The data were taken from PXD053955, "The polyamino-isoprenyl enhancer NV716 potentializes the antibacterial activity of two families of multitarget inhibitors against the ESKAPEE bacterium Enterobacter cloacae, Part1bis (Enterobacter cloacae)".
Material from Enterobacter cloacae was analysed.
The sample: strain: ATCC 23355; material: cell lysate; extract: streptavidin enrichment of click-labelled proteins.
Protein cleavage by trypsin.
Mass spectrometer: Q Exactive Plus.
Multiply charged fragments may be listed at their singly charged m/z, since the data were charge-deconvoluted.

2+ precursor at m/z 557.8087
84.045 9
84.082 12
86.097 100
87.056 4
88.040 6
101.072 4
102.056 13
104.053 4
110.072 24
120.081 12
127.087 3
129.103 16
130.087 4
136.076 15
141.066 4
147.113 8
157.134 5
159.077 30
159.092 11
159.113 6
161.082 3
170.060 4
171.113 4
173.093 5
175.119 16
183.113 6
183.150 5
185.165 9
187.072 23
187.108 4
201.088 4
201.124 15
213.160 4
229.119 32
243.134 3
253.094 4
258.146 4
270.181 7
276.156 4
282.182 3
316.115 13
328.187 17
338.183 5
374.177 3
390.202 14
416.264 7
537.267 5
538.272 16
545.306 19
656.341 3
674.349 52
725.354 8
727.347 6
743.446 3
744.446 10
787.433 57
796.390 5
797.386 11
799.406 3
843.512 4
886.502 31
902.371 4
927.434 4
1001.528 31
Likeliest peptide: LDVLEEQLR [0.50]; else IDVLEEQLR [0.50]
Peak identities, assuming the first:
- immonium E-18, 84.045
- immonium L/I, 86.097
- immonium D, 88.040
- immonium Q, 101.072
- immonium E, 102.056
- y1, 175.119
- internal VL-28, 185.165
- a2, 201.124
- internal VL, 213.160
- b2, 229.119
- internal LE, 243.134
- b3, 328.187
- y3, 416.264
- y4, 545.306
- y5-18, 656.341
- y5, 674.349
- y6, 787.433
- y7, 886.502
- y8, 1001.528